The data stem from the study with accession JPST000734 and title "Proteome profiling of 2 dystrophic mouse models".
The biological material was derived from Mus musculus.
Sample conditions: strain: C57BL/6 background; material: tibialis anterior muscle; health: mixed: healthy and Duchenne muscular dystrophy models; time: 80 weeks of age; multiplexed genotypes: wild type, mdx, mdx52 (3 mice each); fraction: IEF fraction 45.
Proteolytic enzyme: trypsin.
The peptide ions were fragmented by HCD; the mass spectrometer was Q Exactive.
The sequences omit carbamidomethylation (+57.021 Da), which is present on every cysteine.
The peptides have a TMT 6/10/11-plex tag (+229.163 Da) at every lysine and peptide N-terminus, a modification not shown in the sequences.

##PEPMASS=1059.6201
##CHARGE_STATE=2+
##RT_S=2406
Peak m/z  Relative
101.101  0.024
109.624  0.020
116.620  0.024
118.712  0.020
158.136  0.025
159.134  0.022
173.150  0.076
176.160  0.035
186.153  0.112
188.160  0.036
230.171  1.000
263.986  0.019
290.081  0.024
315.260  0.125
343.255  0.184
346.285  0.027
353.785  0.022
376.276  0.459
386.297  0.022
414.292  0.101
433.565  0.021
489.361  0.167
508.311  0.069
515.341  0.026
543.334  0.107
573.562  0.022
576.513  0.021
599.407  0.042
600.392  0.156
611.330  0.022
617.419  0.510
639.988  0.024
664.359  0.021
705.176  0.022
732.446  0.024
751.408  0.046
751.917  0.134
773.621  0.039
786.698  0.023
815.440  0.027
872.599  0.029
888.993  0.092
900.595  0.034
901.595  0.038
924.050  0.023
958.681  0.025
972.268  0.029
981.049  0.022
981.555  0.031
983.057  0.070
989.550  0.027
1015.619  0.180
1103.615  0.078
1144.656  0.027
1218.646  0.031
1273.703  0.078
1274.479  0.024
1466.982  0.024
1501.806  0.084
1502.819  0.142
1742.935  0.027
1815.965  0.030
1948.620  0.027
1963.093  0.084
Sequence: IAEKDEEIDQLK
ID confidence: high, 99%
Next best: n/a
Mods: only the fixed ones
Molecular formula: C85[13C]12H163N18[15N]3O30
Error: +3.2 ppm
Bonds covered: 11 of 11
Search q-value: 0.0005
Matched peaks: 376.28: y1 | 489.36: y2 | 617.42: y3 | 732.45: y4 | 1103.62: y7 | 1218.65: y8 | 343.26: b1 | 414.29: b2 | 543.33: b3 | 900.60: b4 | 1015.62: b5 | 1144.66: b6 | 1273.70: b7 | 1501.81: b9 | 751.41: b9++ | 815.44: b10++ | 599.41: y3-H2O | 600.39: y3-NH3 | 315.26: a1 | 386.30: a2 | 515.34: a3 | 872.60: a4 | 230.17: intact tag | 901.60: b4 iso1 | 1502.82: b9 iso1